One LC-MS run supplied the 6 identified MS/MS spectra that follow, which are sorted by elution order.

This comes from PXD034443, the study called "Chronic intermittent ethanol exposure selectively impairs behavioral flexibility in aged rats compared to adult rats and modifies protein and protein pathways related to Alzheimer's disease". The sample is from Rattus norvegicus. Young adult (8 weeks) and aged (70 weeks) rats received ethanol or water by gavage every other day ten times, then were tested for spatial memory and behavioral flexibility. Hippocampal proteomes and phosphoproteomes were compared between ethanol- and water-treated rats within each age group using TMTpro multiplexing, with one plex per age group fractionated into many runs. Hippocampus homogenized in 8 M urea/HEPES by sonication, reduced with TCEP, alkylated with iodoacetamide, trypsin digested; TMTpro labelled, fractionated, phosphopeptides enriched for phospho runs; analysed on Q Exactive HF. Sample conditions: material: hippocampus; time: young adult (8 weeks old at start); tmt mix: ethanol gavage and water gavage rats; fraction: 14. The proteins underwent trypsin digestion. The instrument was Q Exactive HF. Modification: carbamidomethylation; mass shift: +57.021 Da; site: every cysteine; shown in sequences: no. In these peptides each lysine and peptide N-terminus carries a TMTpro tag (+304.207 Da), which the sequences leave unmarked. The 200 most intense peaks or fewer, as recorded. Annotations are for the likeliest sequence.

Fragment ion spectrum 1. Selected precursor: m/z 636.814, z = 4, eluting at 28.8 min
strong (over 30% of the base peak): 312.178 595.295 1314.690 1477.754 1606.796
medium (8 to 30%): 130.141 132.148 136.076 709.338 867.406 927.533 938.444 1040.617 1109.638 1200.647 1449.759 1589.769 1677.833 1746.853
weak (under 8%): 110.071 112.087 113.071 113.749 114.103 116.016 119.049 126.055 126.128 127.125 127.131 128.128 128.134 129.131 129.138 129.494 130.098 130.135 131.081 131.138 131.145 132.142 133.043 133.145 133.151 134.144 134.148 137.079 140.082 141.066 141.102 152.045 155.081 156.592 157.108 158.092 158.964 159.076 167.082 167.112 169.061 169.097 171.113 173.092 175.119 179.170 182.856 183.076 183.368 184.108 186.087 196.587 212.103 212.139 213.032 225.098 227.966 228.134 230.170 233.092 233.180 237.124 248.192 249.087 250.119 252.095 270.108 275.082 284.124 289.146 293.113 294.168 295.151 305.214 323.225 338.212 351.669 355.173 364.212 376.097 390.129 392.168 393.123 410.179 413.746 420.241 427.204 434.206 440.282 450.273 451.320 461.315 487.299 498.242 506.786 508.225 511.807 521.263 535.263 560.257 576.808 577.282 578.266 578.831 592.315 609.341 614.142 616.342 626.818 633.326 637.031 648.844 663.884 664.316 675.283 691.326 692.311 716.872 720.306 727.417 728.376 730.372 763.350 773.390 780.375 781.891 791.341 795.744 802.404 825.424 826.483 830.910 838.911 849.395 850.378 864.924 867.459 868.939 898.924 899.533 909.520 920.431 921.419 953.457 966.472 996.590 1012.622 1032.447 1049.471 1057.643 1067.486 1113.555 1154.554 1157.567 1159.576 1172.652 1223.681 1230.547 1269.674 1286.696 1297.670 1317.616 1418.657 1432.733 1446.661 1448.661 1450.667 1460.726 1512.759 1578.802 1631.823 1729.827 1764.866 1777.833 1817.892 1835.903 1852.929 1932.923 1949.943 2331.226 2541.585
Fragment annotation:
175.12 → y1 +R
312.18 → y2 +H
156.59 → y2^2+
427.20 → y3 +D
498.24 → y4 +A
595.30 → y5 +P
709.34 → y6 +N
355.17 → y6^2+
780.38 → y7 +A
867.41 → y8 +S
434.21 → y8^2+
938.44 → y9 +A
1067.49 → y10 +E
1230.55 → y11 +Y
461.32 → b1 +R
727.42 → b3 +HE
364.21 → b3^2+
826.48 → b4 +V
413.75 → b4^2+
927.53 → b5 +T
1040.62 → b6 +I
1200.65 → b7 +C
1314.69 → b8 +N
1477.75 → b9 +Y
1606.80 → b10 +E
1677.83 → b11 +A
1764.87 → b12 +S
1835.90 → b13 +A
1949.94 → b14 +N
157.11 → y1-H2O
158.09 → y1-NH3
294.17 → y2-H2O
295.15 → y2-NH3
410.18 → y3-NH3
577.28 → y5-H2O
578.27 → y5-NH3
289.15 → y5-H2O^2+
691.33 → y6-H2O
692.31 → y6-NH3
763.35 → y7-NH3
849.40 → y8-H2O
850.38 → y8-NH3
920.43 → y9-H2O
921.42 → y9-NH3
1049.47 → y10-H2O
909.52 → b5-H2O
511.81 → b6-H2O^2+
592.32 → b7-NH3^2+
1297.67 → b8-NH3
648.84 → b8-H2O^2+
1460.73 → b9-NH3
730.37 → b9-H2O^2+
1589.77 → b10-NH3
830.91 → b11-NH3^2+
1746.85 → b12-H2O
1817.89 → b13-H2O
1932.92 → b14-NH3
966.47 → b14-H2O^2+
899.53 → a5
1012.62 → a6
1172.65 → a7
1286.70 → a8
1449.76 → a9
1578.80 → a10
131.08 → internal AS-CO
141.07 → internal AS-H2O
141.10 → internal PA-CO
159.08 → internal AS
169.10 → internal PA
184.11 → internal NP-CO
186.09 → internal AN
212.10 → internal NP
275.08 → internal CN
284.12 → internal PAD
293.11 → internal YE
110.07 → H immonium
112.09 → R-NH3 immonium
133.04 → C(cam) immonium
136.08 → Y immonium
305.21 → whole tag
126.13 → reporter
127.13 → reporter
127.13 → reporter
128.13 → reporter
128.13 → reporter
129.13 → reporter
129.14 → reporter
130.14 → reporter
130.14 → reporter
131.14 → reporter
131.15 → reporter
132.14 → reporter
132.15 → reporter
133.15 → reporter
133.15 → reporter
134.14 → reporter
134.15 → reporter
137.08 → Y immonium isotope
Peptide: RHEVTICNYEASANPADHR - confident
Explained intensity: 85%

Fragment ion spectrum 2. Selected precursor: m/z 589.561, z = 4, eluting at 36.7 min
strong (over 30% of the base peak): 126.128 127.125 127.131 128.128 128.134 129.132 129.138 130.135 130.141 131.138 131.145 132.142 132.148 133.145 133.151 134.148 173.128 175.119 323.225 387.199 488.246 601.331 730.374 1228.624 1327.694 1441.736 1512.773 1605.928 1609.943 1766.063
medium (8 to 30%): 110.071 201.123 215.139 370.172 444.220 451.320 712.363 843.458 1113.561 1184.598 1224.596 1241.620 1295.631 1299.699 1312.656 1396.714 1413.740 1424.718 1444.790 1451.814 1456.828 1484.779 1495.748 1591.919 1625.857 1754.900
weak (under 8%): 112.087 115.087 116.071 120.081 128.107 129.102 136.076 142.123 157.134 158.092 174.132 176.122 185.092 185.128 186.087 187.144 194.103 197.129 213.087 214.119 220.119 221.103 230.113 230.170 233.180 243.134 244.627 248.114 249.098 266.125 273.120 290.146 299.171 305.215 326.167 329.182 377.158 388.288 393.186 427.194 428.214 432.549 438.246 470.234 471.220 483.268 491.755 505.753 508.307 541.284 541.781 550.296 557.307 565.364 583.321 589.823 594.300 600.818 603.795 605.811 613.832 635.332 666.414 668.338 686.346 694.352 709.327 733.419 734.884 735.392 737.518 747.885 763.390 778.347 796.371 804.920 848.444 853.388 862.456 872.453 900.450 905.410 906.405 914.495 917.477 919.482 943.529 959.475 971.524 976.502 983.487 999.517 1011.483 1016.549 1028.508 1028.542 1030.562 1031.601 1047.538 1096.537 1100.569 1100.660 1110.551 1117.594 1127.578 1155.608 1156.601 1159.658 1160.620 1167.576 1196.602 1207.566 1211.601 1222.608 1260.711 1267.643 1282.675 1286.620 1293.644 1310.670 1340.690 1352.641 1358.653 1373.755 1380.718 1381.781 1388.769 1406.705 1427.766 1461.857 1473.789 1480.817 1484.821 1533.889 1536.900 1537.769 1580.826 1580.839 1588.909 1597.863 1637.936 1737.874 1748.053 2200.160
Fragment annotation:
175.12 → y1 +R
290.15 → y2 +D
387.20 → y3 +P
194.10 → y3^2+
488.25 → y4 +T
244.63 → y4^2+
601.33 → y5 +I
730.37 → y6 +E
843.46 → y7 +L
914.50 → y8 +A
1028.54 → y9 +N
1100.57 → b7
1228.62 → b8 +Q
1327.69 → b9 +V
1441.74 → b10 +N
1512.77 → b11 +A
1625.86 → b12 +L
1754.90 → b13 +E
158.09 → y1-NH3
273.12 → y2-NH3
370.17 → y3-NH3
470.23 → y4-H2O
471.22 → y4-NH3
583.32 → y5-H2O
712.36 → y6-H2O
541.78 → b7-H2O^2+
1211.60 → b8-NH3
605.81 → b8-H2O^2+
1310.67 → b9-NH3
1424.72 → b10-NH3
1495.75 → b11-NH3
747.89 → b11-H2O^2+
804.92 → b12-NH3^2+
1737.87 → b13-NH3
976.50 → b15-NH3^2+
1299.70 → a9
1413.74 → a10
1484.78 → a11
1597.86 → a12
157.13 → internal AL-CO
185.09 → internal PD-CO
185.13 → internal AL
186.09 → internal NA
187.14 → internal IT-CO
197.13 → internal IT-H2O
213.09 → internal PD
214.12 → internal VN
215.14 → internal IT
243.13 → internal LE
266.13 → internal QH
299.17 → internal NAL
428.21 → internal NALE
110.07 → H immonium
112.09 → R-NH3 immonium
305.22 → whole tag
126.13 → reporter
127.13 → reporter
127.13 → reporter
128.13 → reporter
128.13 → reporter
129.13 → reporter
129.14 → reporter
130.14 → reporter
130.14 → reporter
131.14 → reporter
131.15 → reporter
132.14 → reporter
132.15 → reporter
133.15 → reporter
133.15 → reporter
134.15 → reporter
176.12 → y1 isotope
Peptide: TVQHQDSQVNALEITPDR - confident
Explained intensity: 62%

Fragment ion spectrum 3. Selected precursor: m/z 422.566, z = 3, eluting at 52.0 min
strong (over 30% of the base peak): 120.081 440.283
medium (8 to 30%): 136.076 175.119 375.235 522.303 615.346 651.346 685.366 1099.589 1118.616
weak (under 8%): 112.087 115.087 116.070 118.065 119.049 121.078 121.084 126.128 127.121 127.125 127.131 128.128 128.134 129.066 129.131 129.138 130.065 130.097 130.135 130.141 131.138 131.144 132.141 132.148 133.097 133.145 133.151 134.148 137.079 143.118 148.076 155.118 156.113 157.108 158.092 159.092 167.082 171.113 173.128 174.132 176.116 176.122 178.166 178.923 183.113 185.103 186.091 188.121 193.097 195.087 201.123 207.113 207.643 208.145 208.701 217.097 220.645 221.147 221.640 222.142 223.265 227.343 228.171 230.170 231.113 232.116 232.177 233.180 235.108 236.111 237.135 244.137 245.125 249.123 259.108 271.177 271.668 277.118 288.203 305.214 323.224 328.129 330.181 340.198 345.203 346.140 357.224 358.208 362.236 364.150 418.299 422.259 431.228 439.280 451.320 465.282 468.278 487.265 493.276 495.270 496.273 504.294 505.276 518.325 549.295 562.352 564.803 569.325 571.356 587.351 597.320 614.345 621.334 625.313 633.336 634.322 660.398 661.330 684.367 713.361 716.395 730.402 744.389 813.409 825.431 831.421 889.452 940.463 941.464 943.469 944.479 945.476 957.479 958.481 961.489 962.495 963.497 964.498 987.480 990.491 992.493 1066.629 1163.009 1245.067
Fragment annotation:
175.12 → y1 +R
288.20 → y2 +I
375.24 → y3 +S
188.12 → y3^2+
522.30 → y4 +F
651.35 → y5 +E
615.35 → b2 +FY
744.39 → b3 +E
157.11 → y1-H2O
158.09 → y1-NH3
271.18 → y2-NH3
357.22 → y3-H2O
358.21 → y3-NH3
504.29 → y4-H2O
505.28 → y4-NH3
633.34 → y5-H2O
634.32 → y5-NH3
587.35 → a2
716.40 → a3
173.13 → internal SI-CO
183.11 → internal SI-H2O
201.12 → internal SI
207.11 → internal FS-CO
217.10 → internal FS-H2O
235.11 → internal FS
249.12 → internal EF-CO
259.11 → internal EF-H2O
277.12 → internal EF
346.14 → internal EFS-H2O
364.15 → internal EFS
112.09 → R-NH3 immonium
120.08 → F immonium
136.08 → Y immonium
305.21 → whole tag
126.13 → reporter
127.12 → reporter
127.13 → reporter
127.13 → reporter
128.13 → reporter
128.13 → reporter
129.13 → reporter
129.14 → reporter
130.14 → reporter
130.14 → reporter
131.14 → reporter
131.14 → reporter
132.14 → reporter
132.15 → reporter
133.15 → reporter
133.15 → reporter
134.15 → reporter
121.08 → F immonium isotope
137.08 → Y immonium isotope
174.13 → internal SI-CO isotope
176.12 → y1 isotope
236.11 → internal FS isotope
Peptide: FYEFSIR - confident
Explained intensity: 66% | Protein: CYFIP related Rac1 interactor A (Cyria, A6HAQ2) | Taxon: Rattus norvegicus

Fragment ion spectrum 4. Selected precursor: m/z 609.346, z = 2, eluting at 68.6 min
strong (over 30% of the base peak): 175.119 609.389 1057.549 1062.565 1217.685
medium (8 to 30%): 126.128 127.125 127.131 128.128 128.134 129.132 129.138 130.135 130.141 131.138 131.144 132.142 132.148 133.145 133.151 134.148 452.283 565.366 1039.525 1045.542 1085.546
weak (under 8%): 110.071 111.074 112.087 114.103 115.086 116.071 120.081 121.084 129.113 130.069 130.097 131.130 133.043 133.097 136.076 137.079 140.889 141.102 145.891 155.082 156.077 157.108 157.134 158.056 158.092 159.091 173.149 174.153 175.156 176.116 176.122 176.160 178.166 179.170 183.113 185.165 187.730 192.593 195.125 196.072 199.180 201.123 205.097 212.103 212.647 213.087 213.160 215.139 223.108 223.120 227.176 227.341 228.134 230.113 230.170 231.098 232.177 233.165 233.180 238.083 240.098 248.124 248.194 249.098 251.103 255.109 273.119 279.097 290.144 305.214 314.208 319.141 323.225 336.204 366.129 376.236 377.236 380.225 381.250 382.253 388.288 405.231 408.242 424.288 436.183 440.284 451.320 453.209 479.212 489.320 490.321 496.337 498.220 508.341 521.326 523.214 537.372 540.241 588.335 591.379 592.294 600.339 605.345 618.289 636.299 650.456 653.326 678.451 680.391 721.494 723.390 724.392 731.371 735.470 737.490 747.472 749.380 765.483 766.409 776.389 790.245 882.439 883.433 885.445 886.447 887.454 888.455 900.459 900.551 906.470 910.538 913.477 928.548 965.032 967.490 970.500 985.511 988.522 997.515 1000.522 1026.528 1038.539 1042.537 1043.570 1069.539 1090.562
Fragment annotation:
175.12 → y1 +R
290.14 → y2 +D
453.21 → y3 +Y
540.24 → y4 +S
653.33 → y5 +I
766.41 → y6 +L
452.28 → b1 +F
565.37 → b2 +L
678.45 → b3 +I
765.48 → b4 +S
928.55 → b5 +Y
1043.57 → b6 +D
157.11 → y1-H2O
158.09 → y1-NH3
273.12 → y2-NH3
436.18 → y3-NH3
523.21 → y4-NH3
636.30 → y5-NH3
749.38 → y6-NH3
747.47 → b4-H2O
910.54 → b5-H2O
424.29 → a1
537.37 → a2
650.46 → a3
737.49 → a4
900.55 → a5
600.34 → precursor-H2O^2+
1217.69 → precursor
314.21 → internal LIS
366.13 → internal SYD
479.21 → internal ISYD
112.09 → R-NH3 immonium
120.08 → F immonium
129.11 → R immonium
136.08 → Y immonium
305.21 → whole tag
126.13 → reporter
127.13 → reporter
127.13 → reporter
128.13 → reporter
128.13 → reporter
129.13 → reporter
129.14 → reporter
130.14 → reporter
130.14 → reporter
131.14 → reporter
131.14 → reporter
132.14 → reporter
132.15 → reporter
133.15 → reporter
133.15 → reporter
134.15 → reporter
121.08 → F immonium isotope
137.08 → Y immonium isotope
176.12 → y1 isotope
Peptide: FLISYDR - confident
Explained intensity: 60% | Protein: Phosphatidylinositol 5-phosphate 4-kinase type-2 gamma (Pip4k2c, O88370) | Taxon: Rattus norvegicus

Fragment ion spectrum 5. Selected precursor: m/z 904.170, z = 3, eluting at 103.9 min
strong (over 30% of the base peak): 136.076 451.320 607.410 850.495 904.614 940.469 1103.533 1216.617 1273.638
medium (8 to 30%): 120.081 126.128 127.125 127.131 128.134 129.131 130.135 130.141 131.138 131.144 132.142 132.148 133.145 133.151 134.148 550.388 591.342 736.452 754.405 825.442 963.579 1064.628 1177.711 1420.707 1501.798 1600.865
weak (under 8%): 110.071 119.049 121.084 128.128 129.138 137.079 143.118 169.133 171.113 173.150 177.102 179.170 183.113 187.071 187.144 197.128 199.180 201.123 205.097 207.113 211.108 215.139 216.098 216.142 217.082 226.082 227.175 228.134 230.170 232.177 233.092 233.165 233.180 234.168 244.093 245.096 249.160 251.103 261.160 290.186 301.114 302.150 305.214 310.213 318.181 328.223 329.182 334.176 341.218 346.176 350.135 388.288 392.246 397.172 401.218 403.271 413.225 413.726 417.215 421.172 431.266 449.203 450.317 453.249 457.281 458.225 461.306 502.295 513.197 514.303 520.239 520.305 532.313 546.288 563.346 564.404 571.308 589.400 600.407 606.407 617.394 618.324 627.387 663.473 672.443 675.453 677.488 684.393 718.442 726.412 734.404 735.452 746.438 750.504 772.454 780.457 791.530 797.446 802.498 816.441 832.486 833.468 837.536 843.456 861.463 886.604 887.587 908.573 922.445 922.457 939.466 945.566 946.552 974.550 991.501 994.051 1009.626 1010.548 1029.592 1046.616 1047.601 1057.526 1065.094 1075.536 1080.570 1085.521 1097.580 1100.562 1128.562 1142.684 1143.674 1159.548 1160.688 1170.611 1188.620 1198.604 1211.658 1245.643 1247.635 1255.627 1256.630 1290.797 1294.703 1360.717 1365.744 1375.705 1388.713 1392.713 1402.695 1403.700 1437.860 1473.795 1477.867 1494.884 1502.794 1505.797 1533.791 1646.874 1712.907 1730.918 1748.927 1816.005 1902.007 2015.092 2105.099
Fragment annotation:
451.32 → y1 +K
550.39 → y2 +V
607.41 → y3 +G
736.45 → y4 +E
850.50 → y5 +N
963.58 → y6 +L
1064.63 → y7 +T
1177.71 → y8 +L
1290.80 → y9 +I
1437.86 → y10 +F
1494.88 → y11 +G
392.25 → b1 +S
520.31 → b2 +Q
591.34 → b3 +A
754.41 → b4 +Y
825.44 → b5 +A
940.47 → b6 +D
1103.53 → b7 +Y
1216.62 → b8 +I
1273.64 → b9 +G
1420.71 → b10 +F
1533.79 → b11 +I
1646.87 → b12 +L
589.40 → y3-H2O
718.44 → y4-H2O
832.49 → y5-H2O
833.47 → y5-NH3
945.57 → y6-H2O
946.55 → y6-NH3
1046.62 → y7-H2O
1047.60 → y7-NH3
1160.69 → y8-NH3
1477.87 → y11-NH3
502.30 → b2-H2O
922.46 → b6-H2O
1085.52 → b7-H2O
1198.60 → b8-H2O
1255.63 → b9-H2O
1402.70 → b10-H2O
563.35 → a3
726.41 → a4
797.45 → a5
1075.54 → a7
1188.62 → a8
1245.64 → a9
1392.71 → a10
1505.80 → a11
143.12 → internal IG-CO
171.11 → internal IG
177.10 → internal GF-CO
187.07 → internal AD
187.14 → internal LT-CO
197.13 → internal LT-H2O
199.18 → internal IL-CO
205.10 → internal GF
215.14 → internal LT
216.10 → internal NE-CO
226.08 → internal NE-H2O
227.18 → internal IL
228.13 → internal LN
233.17 → internal FI-CO
244.09 → internal NE
261.16 → internal FI
301.11 → internal NEG
310.21 → internal ILT-H2O
318.18 → internal IGF
328.22 → internal ILT
329.18 → internal TLN
334.18 → internal YIG
350.14 → internal YAD
421.17 → internal AYAD
431.27 → internal IGFI
449.20 → internal DYIG
458.23 → internal TLNE
513.20 → internal YADY
120.08 → F immonium
136.08 → Y immonium
305.21 → whole tag
126.13 → reporter
127.13 → reporter
127.13 → reporter
128.13 → reporter
128.13 → reporter
129.13 → reporter
129.14 → reporter
130.14 → reporter
130.14 → reporter
131.14 → reporter
131.14 → reporter
132.14 → reporter
132.15 → reporter
133.15 → reporter
133.15 → reporter
134.15 → reporter
121.08 → F immonium isotope
137.08 → Y immonium isotope
216.14 → internal LT isotope
234.17 → internal FI-CO isotope
245.10 → internal NE isotope
1256.63 → b9-H2O isotope
1403.70 → b10-H2O isotope
Peptide: SQAYADYIGFILTLNEGVK - confident
Explained intensity: 83% | Protein: Serine/threonine-protein phosphatase 2A activator (Ptpa, A0ABK0L0P6) | Taxon: Rattus norvegicus

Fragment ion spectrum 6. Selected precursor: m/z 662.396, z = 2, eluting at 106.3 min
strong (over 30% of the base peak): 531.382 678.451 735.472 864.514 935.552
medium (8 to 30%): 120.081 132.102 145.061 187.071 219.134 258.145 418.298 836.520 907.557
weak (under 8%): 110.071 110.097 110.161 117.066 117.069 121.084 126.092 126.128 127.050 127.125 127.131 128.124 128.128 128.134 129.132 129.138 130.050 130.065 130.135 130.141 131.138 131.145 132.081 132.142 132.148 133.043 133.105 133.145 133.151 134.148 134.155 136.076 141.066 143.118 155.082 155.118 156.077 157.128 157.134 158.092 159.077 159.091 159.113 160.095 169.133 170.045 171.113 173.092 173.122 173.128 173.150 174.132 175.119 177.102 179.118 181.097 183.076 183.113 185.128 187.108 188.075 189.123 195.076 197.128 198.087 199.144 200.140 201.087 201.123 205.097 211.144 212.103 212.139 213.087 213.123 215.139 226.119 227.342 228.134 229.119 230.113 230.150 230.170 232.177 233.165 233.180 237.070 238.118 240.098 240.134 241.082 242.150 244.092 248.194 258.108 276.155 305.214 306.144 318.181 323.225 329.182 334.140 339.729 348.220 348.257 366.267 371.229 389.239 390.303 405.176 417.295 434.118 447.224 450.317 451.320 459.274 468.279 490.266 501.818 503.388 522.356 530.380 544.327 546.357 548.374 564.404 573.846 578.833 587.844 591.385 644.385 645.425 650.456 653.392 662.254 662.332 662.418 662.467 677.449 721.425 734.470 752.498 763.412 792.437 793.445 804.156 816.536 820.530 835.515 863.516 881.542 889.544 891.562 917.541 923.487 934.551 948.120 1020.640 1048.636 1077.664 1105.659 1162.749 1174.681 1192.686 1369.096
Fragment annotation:
219.13 → y2 +SL
276.16 → y3 +G
389.24 → y4 +L
418.30 → b1 +I
531.38 → b2 +L
678.45 → b3 +F
735.47 → b4 +G
864.51 → b5 +E
935.55 → b6 +A
1048.64 → b7 +L
1105.66 → b8 +G
1192.69 → b9 +S
201.12 → y2-H2O
258.15 → y3-H2O
371.23 → y4-H2O
917.54 → b6-H2O
1174.68 → b9-H2O
390.30 → a1
503.39 → a2
650.46 → a3
836.52 → a5
907.56 → a6
1020.64 → a7
1077.66 → a8
653.39 → precursor-H2O^2+
117.07 → internal GS-CO
127.05 → internal GS-H2O
143.12 → internal LG-CO
145.06 → internal GS
157.13 → internal AL-CO
159.08 → internal GE-CO
171.11 → internal LG
173.09 → internal EA-CO
177.10 → internal FG-CO
183.08 → internal EA-H2O
185.13 → internal AL
187.07 → internal GE
201.09 → internal EA
205.10 → internal FG
240.10 → internal GEA-H2O
242.15 → internal ALG
258.11 → internal GEA
318.18 → internal LFG
329.18 → internal ALGS
334.14 → internal FGE
405.18 → internal FGEA
447.22 → internal LFGE
120.08 → F immonium
305.21 → whole tag
126.13 → reporter
127.13 → reporter
127.13 → reporter
128.12 → reporter
128.13 → reporter
128.13 → reporter
129.13 → reporter
129.14 → reporter
130.14 → reporter
130.14 → reporter
131.14 → reporter
131.15 → reporter
132.14 → reporter
132.15 → reporter
133.15 → reporter
133.15 → reporter
134.15 → reporter
134.16 → reporter
121.08 → F immonium isotope
188.08 → internal GE isotope
Peptide: ILFGEALGSL - confident
Explained intensity: 87% | Protein: Phosphatidylserine decarboxylase proenzyme, mitochondrial (Pisd, D3ZAW2) | Taxon: Rattus norvegicus